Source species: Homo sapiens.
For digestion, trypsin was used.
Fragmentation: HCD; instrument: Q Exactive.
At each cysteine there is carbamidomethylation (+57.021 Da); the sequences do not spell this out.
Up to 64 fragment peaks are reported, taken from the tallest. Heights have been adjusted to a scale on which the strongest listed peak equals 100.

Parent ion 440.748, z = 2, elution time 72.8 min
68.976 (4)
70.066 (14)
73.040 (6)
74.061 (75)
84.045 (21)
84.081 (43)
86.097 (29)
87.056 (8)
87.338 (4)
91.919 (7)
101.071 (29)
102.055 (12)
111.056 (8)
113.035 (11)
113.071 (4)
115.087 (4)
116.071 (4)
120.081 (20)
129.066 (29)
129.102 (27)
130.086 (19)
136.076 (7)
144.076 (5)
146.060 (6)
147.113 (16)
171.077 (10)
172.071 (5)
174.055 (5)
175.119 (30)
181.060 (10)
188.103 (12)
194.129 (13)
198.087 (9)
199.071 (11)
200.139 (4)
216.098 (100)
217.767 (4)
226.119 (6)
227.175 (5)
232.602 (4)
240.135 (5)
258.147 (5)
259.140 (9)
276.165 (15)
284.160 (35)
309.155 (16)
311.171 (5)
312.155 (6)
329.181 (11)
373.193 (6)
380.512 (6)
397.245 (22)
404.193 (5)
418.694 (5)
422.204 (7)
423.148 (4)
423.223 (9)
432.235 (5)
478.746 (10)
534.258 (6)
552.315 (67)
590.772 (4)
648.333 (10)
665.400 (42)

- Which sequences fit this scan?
  TNIYKNK
Estimated confidence: 95%

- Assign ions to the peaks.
  - b(2), 216.098
- a(1), 74.061
- y(4), 552.315
- immonium K-NH3, 84.081
- y(5), 665.400
- immonium L/I, 86.097
- y(1)-H2O, 129.102
- y(1)-NH3, 130.086
- y(1), 147.113
- a(2), 188.103
- b(2)-NH3, 199.071
- b(3), 329.181
- b(2)-H2O, 198.087
- immonium N, 87.056
- immonium Y, 136.076
- b(3)-NH3, 312.155
- parent-NH3++, 432.235
- b(3)-H2O, 311.171

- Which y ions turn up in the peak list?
  y1, y4 and y5.

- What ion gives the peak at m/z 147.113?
  The signal at m/z 147.113 corresponds to y(1), namely the last residue (K), charge 1+.

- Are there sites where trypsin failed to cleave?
  1 altogether: after K5.